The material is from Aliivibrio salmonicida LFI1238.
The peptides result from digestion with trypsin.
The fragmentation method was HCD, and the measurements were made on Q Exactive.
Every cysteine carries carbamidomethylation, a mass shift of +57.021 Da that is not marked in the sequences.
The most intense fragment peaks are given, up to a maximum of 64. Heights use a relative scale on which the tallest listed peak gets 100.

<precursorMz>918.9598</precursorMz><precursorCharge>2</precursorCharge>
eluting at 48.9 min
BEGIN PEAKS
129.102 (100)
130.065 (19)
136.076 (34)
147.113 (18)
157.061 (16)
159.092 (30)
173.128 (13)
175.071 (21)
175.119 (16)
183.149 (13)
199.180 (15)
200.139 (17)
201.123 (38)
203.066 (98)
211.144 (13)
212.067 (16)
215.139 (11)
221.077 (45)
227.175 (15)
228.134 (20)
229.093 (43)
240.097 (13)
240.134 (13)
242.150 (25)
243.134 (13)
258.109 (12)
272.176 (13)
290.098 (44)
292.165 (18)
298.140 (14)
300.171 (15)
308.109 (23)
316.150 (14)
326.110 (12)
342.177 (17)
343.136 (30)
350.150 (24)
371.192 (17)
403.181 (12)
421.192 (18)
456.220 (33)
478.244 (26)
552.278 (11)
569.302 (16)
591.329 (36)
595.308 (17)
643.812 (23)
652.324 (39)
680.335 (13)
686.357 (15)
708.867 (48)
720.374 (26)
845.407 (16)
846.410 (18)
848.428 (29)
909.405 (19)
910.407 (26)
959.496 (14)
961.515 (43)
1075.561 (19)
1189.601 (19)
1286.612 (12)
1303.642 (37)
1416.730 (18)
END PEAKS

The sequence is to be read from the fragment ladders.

For the precursor at m/z 918.9598 in charge state 2+, the neutral mass is 1835.905 Da.

y-ion ladder, read starting at the C-terminus, from H2O plus a proton (19.018):
y2 221.077: +202.059 = tentatively A + M, or D + S, order unknown
y3 308.109: +87.032 = S
y4 421.192: +113.083 = L/I
Delta mass, final y ion to intact peptide (MH+): 1415.72 = an unread stretch

With a proton (1.007) as the starting point, the b ladder from the N-terminus reads:
b2 292.165: +291.158 = tentatively K + Y, order unknown
b3 478.244: +186.079 = W
b4 591.329: +113.085 = L/I
b5 720.374: +129.045 = E
b6 848.428: +128.054 = Q
b7 961.515: +113.087 = L/I
b8 1075.561: +114.046 = N
b9 1189.601: +114.040 = N
b10 1303.642: +114.041 = N
b11 1416.730: +113.088 = L/I

These singly charged ions give only part of the sequence: (291.158 Da)WLEQLNNNLLS(202.059 Da). Each L may be isoleucine.

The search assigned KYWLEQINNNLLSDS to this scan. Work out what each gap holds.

- KY: calculated 291.158, observed 291.158
- DS: calculated 202.059, observed 202.059
The peptide's calculated mass is 1835.905 Da.

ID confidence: 0.99
Annotated peaks:
m/z 203.066: y2-H2O
m/z 708.867: b11^2
m/z 221.077: y2
m/z 290.098: y3-H2O
m/z 229.093: NN internal
m/z 961.515: b7
m/z 652.324: b10^2
m/z 201.123: LS internal
m/z 1303.642: b10
m/z 591.329: b4
m/z 136.076: imm. Y
m/z 456.220: INNN internal
m/z 343.136: NNN internal
m/z 159.092: imm. W
m/z 848.428: b6
m/z 478.244: b3
m/z 720.374: b5
m/z 242.150: QI internal
m/z 350.150: YW internal
m/z 308.109: y3
m/z 643.812: b10-NH3^2
m/z 228.134: IN internal
m/z 1075.561: b8
m/z 1189.601: b9
m/z 421.192: y4
m/z 292.165: b2
m/z 1416.730: b11
m/z 342.177: INN internal
m/z 200.139: IN-CO internal
m/z 371.192: LEQ internal
m/z 595.308: b9^2
m/z 227.175: LL internal
m/z 199.180: LL-CO internal
m/z 300.171: WL internal
m/z 316.150: LSD internal
m/z 298.140: LSD-H2O internal
m/z 243.134: LE internal
m/z 272.176: WL-CO internal
m/z 173.128: LS-CO internal
m/z 240.097: EQ-H2O internal
m/z 258.109: EQ internal
m/z 1286.612: b10-NH3
m/z 403.181: y4-H2O
m/z 215.139: LE-CO internal